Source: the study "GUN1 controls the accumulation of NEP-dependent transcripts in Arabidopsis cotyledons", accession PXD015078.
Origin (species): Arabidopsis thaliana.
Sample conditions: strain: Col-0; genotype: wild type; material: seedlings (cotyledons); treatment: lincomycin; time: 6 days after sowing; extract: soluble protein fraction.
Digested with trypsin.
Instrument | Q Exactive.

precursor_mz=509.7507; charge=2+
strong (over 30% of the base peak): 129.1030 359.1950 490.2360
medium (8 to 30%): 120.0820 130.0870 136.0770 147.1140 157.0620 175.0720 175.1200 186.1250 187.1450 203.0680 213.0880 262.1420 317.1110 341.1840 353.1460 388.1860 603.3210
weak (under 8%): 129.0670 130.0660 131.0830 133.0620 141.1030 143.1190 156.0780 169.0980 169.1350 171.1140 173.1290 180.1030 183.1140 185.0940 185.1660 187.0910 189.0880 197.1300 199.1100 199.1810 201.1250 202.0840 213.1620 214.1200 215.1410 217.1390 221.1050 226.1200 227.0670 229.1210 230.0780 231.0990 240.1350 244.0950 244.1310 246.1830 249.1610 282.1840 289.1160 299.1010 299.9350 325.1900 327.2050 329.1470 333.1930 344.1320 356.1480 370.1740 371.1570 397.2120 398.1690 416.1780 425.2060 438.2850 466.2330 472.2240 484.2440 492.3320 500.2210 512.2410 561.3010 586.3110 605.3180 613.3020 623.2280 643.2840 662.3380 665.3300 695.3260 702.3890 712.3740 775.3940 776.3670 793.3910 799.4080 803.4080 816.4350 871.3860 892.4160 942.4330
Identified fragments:
* 129.1030 = y1-18
* 130.0870 = y1-17
* 147.1140 = y1
* 175.0720 = a2
* 185.0940 = internal PD-28
* 185.1660 = internal VL-28
* 186.1250 = internal NV-28
* 202.0840 = internal DN-28
* 203.0680 = b2
* 213.0880 = internal PD
* 213.1620 = internal VL
* 214.1200 = internal NV
* 230.0780 = internal DN
* 244.1310 = y2-18
* 262.1420 = y2
* 289.1160 = a3
* 299.1010 = b3-18
* 317.1110 = b3
* 327.2050 = internal NVL
* 329.1470 = internal DNV
* 341.1840 = y3-18
* 344.1320 = internal MPD
* 359.1950 = y3
* 388.1860 = a4
* 398.1690 = b4-18
* 416.1780 = b4
* 466.2330 = y8^2
* 472.2240 = y4-18
* 490.2360 = y4
* 512.2410 = b5-17
* 603.3210 = y5
* 643.2840 = b6-17
* 702.3890 = y6
* 799.4080 = y7-17
* 816.4350 = y7
Proposed peptide: SDNVLMPDK, confident
Calculated monoisotopic mass: 1017.4801 Da
Intensity explained: 66%
Bonds covered: 8 of 8
Measured neutral mass: 1017.487 Da